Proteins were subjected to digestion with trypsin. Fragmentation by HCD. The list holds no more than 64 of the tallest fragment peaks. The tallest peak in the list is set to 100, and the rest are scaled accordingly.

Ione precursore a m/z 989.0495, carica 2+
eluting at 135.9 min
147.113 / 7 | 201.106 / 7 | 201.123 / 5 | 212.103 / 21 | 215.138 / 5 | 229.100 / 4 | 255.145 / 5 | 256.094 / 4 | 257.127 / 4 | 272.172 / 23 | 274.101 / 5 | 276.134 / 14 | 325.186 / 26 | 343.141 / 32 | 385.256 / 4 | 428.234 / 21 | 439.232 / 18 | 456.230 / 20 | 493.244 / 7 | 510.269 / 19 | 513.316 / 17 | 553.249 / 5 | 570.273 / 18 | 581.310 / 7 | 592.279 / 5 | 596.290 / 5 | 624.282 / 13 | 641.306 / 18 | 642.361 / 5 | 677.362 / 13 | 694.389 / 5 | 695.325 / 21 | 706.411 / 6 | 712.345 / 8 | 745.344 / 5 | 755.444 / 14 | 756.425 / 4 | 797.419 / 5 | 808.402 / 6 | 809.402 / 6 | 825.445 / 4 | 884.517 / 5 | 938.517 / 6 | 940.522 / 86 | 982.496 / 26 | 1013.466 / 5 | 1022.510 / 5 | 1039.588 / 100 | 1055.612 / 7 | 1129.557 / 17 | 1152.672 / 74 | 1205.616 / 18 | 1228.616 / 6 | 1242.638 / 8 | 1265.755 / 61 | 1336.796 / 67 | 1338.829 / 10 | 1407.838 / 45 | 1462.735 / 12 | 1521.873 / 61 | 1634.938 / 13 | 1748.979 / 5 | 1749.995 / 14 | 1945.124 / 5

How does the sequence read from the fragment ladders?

With a charge of 2+, the precursor at m/z 989.0495 amounts to 1976.084 Da as a neutral molecule.

y series | from C-terminus | start H2O + H+ (19.018):
y2 272.172: +253.154 = perhaps P + R (order unknown)
y3 385.256: +113.084 = L/I
y4 513.316: +128.060 = Q
y5 642.361: +129.045 = E
y6 755.444: +113.083 = L/I
y8 940.522: +185.078 = perhaps A + N, or G + Q (order unknown)
y9 1039.588: +99.066 = V
y10 1152.672: +113.084 = L/I
y11 1265.755: +113.083 = L/I
y12 1336.796: +71.041 = A
y13 1407.838: +71.042 = A
y14 1521.873: +114.035 = N
y15 1634.938: +113.065 = L/I
y16 1748.979: +114.041 = N
From: last y ion; to: whole peptide (MH+); difference: 228.11 = perhaps D + L/I, or E + V, or M + P (order unknown)

The b series goes from the N-terminus, and its starting value is a proton (1.007):
b2 229.100: +228.093 = perhaps D + L/I, or E + V, or M + P, or N + N (order unknown)
b3 343.141: +114.041 = N
b4 456.230: +113.089 = L/I
b5 570.273: +114.043 = N
b6 641.306: +71.033 = A
b7 712.345: +71.039 = A
b9 938.517: +226.172 = a mass that would fit L/I + L/I

Result: <228.093>NLNAALLV<185.078>LEQL<253.154>, incomplete where a mass is shown. L is written for L/I.

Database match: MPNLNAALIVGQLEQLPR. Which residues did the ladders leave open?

228.093: MP, 228.093 by calculation
185.078: GQ, 185.080 by calculation
253.154: PR, 253.154 by calculation
Its calculated mass is 1976.088 Da, and the precursor gives 1976.084.

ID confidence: 99%
Ion assignments:
- 201.106: a2
- 212.103: internal PN
- 229.100: b2
- 255.145: y2-NH3
- 272.172: y2
- 325.186: internal PNL
- 343.141: b3
- 385.256: y3
- 428.234: a4
- 439.232: internal PNLN
- 456.230: b4
- 510.269: internal PNLNA
- 513.316: y4
- 553.249: b5-NH3
- 570.273: b5
- 624.282: b6-NH3
- 641.306: b6
- 642.361: y5
- 695.325: b7-NH3
- 712.345: b7
- 755.444: y6
- 808.402: b8-NH3
- 809.402: b8-NH3 isotope
- 938.517: b9
- 940.522: y8
- 1039.588: y9
- 1152.672: y10
- 1205.616: b12-NH3
- 1265.755: y11
- 1336.796: y12
- 1407.838: y13
- 1521.873: y14
- 1634.938: y15
- 1748.979: y16
Likely co-fragmented peptide: ADSLEGYLFPETYMLTK/2 at m/z 989.48, with y1 147.113, b3 274.101, y8 982.496, y9 1129.557, y10 1242.638, y12 1462.735